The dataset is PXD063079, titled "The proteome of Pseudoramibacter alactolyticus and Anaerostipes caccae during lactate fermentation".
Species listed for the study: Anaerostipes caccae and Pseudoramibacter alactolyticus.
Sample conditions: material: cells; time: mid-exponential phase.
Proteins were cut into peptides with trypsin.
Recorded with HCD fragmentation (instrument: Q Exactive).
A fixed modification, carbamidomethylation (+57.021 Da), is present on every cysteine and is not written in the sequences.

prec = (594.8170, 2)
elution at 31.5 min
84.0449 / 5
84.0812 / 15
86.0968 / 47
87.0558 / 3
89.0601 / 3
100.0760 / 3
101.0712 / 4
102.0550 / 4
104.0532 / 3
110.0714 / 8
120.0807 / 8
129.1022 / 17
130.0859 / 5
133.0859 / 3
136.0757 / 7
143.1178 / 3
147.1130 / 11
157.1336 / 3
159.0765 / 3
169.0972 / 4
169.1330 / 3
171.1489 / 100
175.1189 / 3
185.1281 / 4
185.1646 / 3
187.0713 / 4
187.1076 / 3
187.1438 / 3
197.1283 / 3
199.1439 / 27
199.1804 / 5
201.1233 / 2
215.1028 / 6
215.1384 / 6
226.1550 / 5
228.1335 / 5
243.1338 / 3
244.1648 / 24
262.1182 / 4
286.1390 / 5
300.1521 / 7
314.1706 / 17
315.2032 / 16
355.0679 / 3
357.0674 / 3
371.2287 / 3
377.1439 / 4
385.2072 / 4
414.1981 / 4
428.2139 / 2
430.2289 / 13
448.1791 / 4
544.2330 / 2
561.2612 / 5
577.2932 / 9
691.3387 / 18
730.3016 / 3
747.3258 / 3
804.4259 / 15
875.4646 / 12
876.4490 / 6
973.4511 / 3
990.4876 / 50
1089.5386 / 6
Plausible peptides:
1) VVDALNFDAPK	99%
PTMs: none | Molecular formula: C54H85N13O17 | Calculated monoisotopic mass: 1187.6186 Da | Bonds covered: 9 of 10 | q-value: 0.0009 | Protein: Large ribosomal subunit protein uL4 (rplD, E6MHM5) | Residues: 125-135 | Protein's organism: Pseudoramibacter alactolyticus | Observed mass: 1187.619 Da | Order not shown by the fragments: none
Matched peaks: 84.0812 is imm(K-NH3); 86.0968 is imm(L/I); 87.0558 is imm(N); 120.0807 is imm(F); 129.1022 is y1-H2O; 130.0859 is y1-NH3; 147.1130 is y1; 157.1336 is internal AL-CO; 159.0765 is internal DA-CO; 169.0972 is internal AP; 171.1489 is a2; 185.1281 is internal AL; 187.0713 is internal DA; 187.1076 is internal VD-CO; 199.1439 is b2; 215.1028 is internal VD; 226.1550 is y2-H2O; 228.1335 is internal LN; 244.1648 is y2; 262.1182 is internal NF; 286.1390 is internal VDA; 314.1706 is b3; 315.2032 is y3; 377.1439 is internal NFD; 385.2072 is b4; 414.1981 is internal DALN; 430.2289 is y4; 448.1791 is internal NFDA; 577.2932 is y5; 691.3387 is y6; 804.4259 is y7; 875.4646 is y8; 973.4511 is y9-NH3; 990.4876 is y9